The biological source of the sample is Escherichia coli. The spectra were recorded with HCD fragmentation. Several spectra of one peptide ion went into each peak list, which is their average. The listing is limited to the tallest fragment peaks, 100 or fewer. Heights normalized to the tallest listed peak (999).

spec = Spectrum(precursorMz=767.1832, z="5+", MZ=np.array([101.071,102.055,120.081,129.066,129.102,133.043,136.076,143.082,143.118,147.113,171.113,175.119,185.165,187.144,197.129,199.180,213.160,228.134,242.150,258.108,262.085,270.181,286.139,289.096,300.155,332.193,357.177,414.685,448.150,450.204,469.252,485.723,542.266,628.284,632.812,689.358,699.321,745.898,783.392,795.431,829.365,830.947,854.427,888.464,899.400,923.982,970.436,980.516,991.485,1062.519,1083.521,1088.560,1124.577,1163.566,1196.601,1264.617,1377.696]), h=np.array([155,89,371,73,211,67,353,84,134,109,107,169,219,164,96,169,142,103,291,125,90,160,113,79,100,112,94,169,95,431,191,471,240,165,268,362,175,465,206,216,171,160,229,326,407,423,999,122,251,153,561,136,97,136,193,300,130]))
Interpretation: AAGHYQAEAALLQC(cam)TADTLADAVLITTAHAWQHQGK, firm, 99%
Modifications: carbamidomethylation on C14; Calculated mass: 3830.8799 Da; Share of listed intensity explained: 88%; From protein: Beta-galactosidase (lacZ, P00722); Residues whose order the peaks leave open: G3-Q6, Q13-A16, D17-T18, W31-Q32, Q34-G35
Explained peaks:
147.113  y(1)
332.193  y(3)
469.252  y(4)
783.392  y(6)
854.427  y(7)
991.485  y(8)
1062.519  y(9)
1163.566  y(10)
1264.617  y(11)
632.812  y(11)++
1377.696  y(12)
689.358  y(12)++
745.898  y(13)++
795.431  y(14)++
830.947  y(15)++
888.464  y(16)++
923.982  y(17)++
980.516  y(18)++
1088.560  y(20)++
143.082  b(2)
628.284  b(6)
699.321  b(7)
414.685  b(8)++
899.400  b(9)
450.204  b(9)++
970.436  b(10)
485.723  b(10)++
1083.521  b(11)
542.266  b(11)++
1196.601  b(12)
129.102  y(1)-H2O
129.066  AG internal
143.118  AV-CO internal
171.113  AV internal
185.165  VL-CO internal
213.160  VL internal
242.150  LQ internal
258.108  ADA internal
262.085  C(cam)T internal
286.139  DAV internal
289.096  QC(cam) internal
300.155  LAD internal
357.177  ADAV internal
448.150  C(cam)TAD internal
101.071  Q immonium
102.055  E immonium
133.043  C(cam) immonium
136.076  Y immonium